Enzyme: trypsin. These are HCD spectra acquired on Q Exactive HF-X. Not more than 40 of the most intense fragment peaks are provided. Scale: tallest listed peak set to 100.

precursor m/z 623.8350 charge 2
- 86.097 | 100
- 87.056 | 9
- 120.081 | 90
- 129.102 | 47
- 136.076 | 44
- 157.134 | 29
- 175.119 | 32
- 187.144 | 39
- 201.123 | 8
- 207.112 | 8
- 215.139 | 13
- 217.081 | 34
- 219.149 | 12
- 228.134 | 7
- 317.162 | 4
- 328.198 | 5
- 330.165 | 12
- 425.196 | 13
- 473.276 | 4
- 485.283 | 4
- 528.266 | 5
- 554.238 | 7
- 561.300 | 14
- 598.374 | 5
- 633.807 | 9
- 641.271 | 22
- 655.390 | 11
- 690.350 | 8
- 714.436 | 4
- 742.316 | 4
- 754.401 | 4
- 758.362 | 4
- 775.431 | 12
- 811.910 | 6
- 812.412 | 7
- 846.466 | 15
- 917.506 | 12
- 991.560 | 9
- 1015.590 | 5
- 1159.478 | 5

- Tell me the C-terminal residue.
  R, that is, arginine.

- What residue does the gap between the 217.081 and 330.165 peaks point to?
  Gap 113.084: leucine or isoleucine (L/I), residue mass 113.084.

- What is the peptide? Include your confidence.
  SELAATLGLSER
How sure: secure, 99%

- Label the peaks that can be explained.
  86.097 L/I immonium
217.081 b2
175.119 y1
846.466 y8
561.300 y5
330.165 b3
917.506 y9
775.431 y7

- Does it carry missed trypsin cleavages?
  Zero missed sites.